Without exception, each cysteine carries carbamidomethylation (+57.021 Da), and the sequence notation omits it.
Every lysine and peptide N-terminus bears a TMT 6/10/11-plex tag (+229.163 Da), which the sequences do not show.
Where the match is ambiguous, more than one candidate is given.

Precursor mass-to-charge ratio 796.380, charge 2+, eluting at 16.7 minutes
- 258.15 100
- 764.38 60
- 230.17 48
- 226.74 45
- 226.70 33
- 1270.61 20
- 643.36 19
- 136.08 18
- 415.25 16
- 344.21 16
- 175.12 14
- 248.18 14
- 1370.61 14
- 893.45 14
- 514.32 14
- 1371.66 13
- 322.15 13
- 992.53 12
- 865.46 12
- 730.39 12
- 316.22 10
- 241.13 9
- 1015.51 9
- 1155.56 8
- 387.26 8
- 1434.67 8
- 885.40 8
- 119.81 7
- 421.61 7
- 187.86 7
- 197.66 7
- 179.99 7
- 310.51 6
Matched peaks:
136.08  imm. Y
175.12  y1
230.17  whole tag
258.15  y2-CH4SO
316.22  a1
322.15  y2
344.21  b1
387.26  a2
415.25  b2
514.32  b3
643.36  b4
730.39  b5
764.38  prec-CH4SO 2+
865.46  a6
885.40  y7-CH4SO
893.45  b6
992.53  b7
1270.61  b9
Best hit: NAVESYVYDM(ox)R
Confidence: 99%
Other possibilities: none
PTMs: oxidation on M10; Explained intensity: 68%; Bonds covered: 9 of 10; Precursor neutral mass: 1590.745 Da

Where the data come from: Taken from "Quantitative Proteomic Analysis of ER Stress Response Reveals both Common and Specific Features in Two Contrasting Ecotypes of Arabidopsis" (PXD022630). organism=Arabidopsis thaliana. Sample conditions: material: whole seedlings. Digestion of the proteins employed trypsin. The fragmentation method was HCD, and the measurements were made on Q Exactive.